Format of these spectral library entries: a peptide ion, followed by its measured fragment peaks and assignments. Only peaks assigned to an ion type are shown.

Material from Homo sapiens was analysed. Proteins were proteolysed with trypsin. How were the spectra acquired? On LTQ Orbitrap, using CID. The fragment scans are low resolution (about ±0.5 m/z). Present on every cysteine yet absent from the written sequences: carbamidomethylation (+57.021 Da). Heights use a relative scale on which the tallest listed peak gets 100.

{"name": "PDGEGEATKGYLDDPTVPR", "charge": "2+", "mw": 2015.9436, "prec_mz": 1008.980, "moz": [551.43, 569.47, 570.48, 684.47, 685.55, 739.29, 799.59, 867.35, 885.46, 886.52, 894.47, 903.03, 912.63, 999.97, 1075.64, 1105.54, 1132.59, 1133.62, 1218.65, 1260.66, 1261.66, 1315.62, 1333.58, 1334.67, 1430.62, 1448.65, 1449.69, 1745.75, 1746.79], "I": [6, 100, 20, 19, 5, 3, 3, 2, 9, 2, 4, 30, 4, 5, 3, 4, 17, 8, 3, 3, 3, 4, 30, 12, 9, 79, 36, 7, 5], "ann": ["y5-H2O", "y5", "y5 M+1", "y6", "y6 M+1", "b8-H2O", "y7", "b9-H2O", "b9", "b9 M+1", "y8-H2O", "y17²⁺", "y8", "p-H2O²⁺", "y9", "b11", "y10", "y10 M+1", "b12", "y11", "y11 M+1", "b13-H2O", "b13", "b13 M+1", "b14-H2O", "b14", "b14 M+1", "b17", "b17 M+1"]}
Probability: 99%